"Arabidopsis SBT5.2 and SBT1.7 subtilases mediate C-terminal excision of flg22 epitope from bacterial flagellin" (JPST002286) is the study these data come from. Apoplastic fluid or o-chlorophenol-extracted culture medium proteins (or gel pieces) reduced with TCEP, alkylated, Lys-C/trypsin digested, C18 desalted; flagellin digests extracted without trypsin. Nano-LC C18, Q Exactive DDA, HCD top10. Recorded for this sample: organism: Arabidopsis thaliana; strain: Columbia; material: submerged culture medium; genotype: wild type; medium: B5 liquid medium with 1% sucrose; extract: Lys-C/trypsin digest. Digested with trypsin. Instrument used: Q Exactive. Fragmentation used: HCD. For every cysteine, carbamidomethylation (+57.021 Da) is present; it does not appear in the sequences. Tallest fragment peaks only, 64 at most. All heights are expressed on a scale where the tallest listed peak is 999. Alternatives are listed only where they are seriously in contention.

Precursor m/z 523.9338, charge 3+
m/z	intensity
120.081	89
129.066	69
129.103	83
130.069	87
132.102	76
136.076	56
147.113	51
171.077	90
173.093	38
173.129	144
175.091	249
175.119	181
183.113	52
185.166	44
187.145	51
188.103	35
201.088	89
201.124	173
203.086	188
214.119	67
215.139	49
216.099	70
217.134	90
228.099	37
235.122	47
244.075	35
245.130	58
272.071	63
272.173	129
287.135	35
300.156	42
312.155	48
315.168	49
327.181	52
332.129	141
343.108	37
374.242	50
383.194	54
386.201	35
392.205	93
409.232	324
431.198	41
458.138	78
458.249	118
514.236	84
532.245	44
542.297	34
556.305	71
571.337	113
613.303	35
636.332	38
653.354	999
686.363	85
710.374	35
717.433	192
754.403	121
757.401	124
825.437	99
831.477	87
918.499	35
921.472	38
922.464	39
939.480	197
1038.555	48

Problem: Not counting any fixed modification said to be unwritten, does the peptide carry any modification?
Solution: None to report.

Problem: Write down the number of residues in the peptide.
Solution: 14 residues.

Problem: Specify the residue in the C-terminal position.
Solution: That is arginine (R).

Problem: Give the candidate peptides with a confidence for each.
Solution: MAEVTVNATPFPHR, near certain

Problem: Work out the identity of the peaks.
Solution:
y5	653.354
y3	409.232
a2	175.091
y8	939.480
b2	203.086
y1	175.119
int VT	201.124
int VT-CO	173.129
b3	332.129
y6	754.403
y7	825.437
y3-NH3	392.205
int PF-CO	217.134
imm F	120.081
int AE	201.088
b5-H2O	514.236
y4	556.305
int VN	214.119
int PF	245.130
y5²⁺	327.181
int VT-H2O	183.113
int TVN	315.168
y9	1038.555
int PH	235.122
b5	532.245
int AEV	300.156
b4	431.198
y8-NH3	922.464
int AT	173.093
y5-NH3	636.332
y8-H2O	921.472
b6-H2O	613.303
int NAT	287.135

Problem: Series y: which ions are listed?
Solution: y1, y3, y4, y5, y6, y7, y8 and y9.